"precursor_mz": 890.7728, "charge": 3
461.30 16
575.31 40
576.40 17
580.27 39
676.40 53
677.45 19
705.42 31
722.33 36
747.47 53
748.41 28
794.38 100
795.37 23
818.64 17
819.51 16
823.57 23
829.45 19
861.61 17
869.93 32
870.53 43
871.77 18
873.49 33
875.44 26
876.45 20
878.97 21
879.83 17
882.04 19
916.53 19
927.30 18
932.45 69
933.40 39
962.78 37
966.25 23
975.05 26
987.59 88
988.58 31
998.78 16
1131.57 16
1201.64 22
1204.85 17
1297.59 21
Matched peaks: 461.30 (y(4)); 575.31 (y(5)); 676.40 (y(6)); 747.47 (y(7)); 875.44 (y(9)); 932.45 (y(10)); 1131.57 (y(12)); 975.05 (y(19)²⁺); 722.33 (b(6)); 1297.59 (b(11)); 869.93 (b(15)²⁺); 927.30 (b(17)²⁺); 962.78 (b(18)²⁺); 576.40 (y(5) 13C); 677.45 (y(6) 13C); 748.41 (y(7) 13C); 933.40 (y(10) 13C)
Ranked matches:
#1 LMYEANPMSFIIEQAGGAATNGTQR | 90%
Mods: none
Formula: C114H180N32O38S2
Calculated mass: 2669.2578 Da
Bonds covered: 10 of 24
Measured neutral mass: 2669.297 Da
Order taken from the database: L1-N6, P7-I11, I12-E13, Q14-A15, G22-R25

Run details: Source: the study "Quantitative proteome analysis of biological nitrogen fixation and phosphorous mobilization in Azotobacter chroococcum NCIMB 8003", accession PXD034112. Digestion was done with trypsin. The peptide ions were fragmented by CID; the mass spectrometer was Orbitrap Fusion. Expect fragment mass errors of up to 0.5 m/z.